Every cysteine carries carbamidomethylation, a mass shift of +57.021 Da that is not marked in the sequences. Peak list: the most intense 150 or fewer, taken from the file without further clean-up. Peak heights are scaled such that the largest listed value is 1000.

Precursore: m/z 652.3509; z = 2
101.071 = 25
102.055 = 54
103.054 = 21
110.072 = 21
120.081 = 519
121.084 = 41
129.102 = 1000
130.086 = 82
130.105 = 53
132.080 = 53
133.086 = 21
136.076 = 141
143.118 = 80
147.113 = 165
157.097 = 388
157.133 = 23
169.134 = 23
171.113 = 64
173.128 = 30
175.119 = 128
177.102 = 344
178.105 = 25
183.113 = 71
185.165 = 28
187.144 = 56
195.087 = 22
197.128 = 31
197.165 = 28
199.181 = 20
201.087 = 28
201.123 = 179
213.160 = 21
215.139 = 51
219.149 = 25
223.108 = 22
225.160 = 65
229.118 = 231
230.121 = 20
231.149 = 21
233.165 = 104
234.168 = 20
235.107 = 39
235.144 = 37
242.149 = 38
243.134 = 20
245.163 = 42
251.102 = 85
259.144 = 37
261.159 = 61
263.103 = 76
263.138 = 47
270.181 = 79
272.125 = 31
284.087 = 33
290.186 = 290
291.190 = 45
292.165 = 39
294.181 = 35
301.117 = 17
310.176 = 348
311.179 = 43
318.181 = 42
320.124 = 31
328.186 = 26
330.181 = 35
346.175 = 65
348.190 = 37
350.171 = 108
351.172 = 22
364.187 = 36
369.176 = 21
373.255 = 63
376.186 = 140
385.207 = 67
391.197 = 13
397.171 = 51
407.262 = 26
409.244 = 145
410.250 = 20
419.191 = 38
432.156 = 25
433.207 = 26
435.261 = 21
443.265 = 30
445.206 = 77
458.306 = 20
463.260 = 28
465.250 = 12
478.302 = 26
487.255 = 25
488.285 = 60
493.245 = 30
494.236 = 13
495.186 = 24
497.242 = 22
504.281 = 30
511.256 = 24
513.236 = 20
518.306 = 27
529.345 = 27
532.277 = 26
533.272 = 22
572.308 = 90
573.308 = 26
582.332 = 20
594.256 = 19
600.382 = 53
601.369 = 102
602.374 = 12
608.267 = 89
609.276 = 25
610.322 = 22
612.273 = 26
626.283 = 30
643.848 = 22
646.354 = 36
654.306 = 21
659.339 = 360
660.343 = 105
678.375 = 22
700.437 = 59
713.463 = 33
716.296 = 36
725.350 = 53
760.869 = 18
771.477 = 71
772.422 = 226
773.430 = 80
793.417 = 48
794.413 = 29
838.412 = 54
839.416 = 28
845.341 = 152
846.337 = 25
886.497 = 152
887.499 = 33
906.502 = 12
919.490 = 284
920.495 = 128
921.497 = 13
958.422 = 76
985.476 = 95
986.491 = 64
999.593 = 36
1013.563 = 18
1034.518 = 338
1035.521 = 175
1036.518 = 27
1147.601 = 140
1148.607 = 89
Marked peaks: a2 (129.102) | Imm-F (120.081) | b2 (157.097) | y5 (659.339) | y2 (310.176) | y8 (1034.518) | y7 (919.490) | LD internal (229.118) | y6 (772.422) | IS internal (201.123) | y8 M+1 (1035.521) | y1 (147.113) | y3 (409.244) | Imm-Y (136.076) | LDF internal (376.186) | y9 (1147.601) | y7 M+1 (920.495) | SYV internal (350.171) | y5 M+1 (660.343) | FI-CO internal (233.165) | y4 (572.308) | y9 M+1 (1148.607) | SY internal (251.102) | y1-NH3 (130.086) | y6 M+1 (773.430) | b3 (270.181) | DF internal (263.103) | IS-H2O internal (183.113) | b4 (385.207) | ISY-H2O internal (346.175) | FI internal (261.159) | a2 M+1 (130.105) | YV internal (263.138) | y2 M+1 (311.179) | Imm-F M+1 (121.084) | y2-H2O (292.165) | DF-CO internal (235.107) | FIS internal (348.190) | YV-CO internal (235.144) | ISY internal (364.187) | FIS-H2O internal (330.181) | IS-CO internal (173.128) | a5 (504.281) | VL-CO internal (185.165) | y8 M+2 (1036.518) | b5 (532.277) | y4 M+1 (573.308) | VLD internal (328.186) | FISY internal (511.256) | SYV internal M+1 (351.172) | SY-CO internal (223.108) | VL internal (213.160) | FI-CO internal M+1 (234.168) | LD internal M+1 (230.121) | SYVY internal (513.236) | y3 M+1 (410.250) | y7 M+2 (921.497)
Ranked matches:
* GVLDFISYVYK (very high, 99%)
Calculated mass: 1302.6860 Da
Error: +1.0 ppm
Matched intensity: 62%
Bond coverage: 9 of 10
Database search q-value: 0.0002
Neutral mass: 1302.687 Da
Apparently also in the isolation window: GHYTEGAELIDAVLDVVR [z=3] - y1 (175.119) | b2 (195.087) | y3 (373.255) | y4 (488.285) | y5 (601.369) | y6 (700.437) | b7 (716.296) | y7 (771.477) | b8 (845.341) | y8 (886.497) | b9 (958.422)

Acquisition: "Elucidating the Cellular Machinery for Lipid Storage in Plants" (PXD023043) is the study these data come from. Organism of origin: Nicotiana benthamiana. Leaf lysate GFP-Trap affinity capture, SDS elution, stacking-gel concentration, reduction/alkylation, in-gel trypsin digestion; nanoLC (EASY-nLC 1000, PepMap C18) MS/MS on Q Exactive. Experimental condition: material: leaf GFP affinity capture eluate; extract: GFP-Trap pull-down, in-gel trypsin digest. Protease: trypsin. Which instrument? Q Exactive.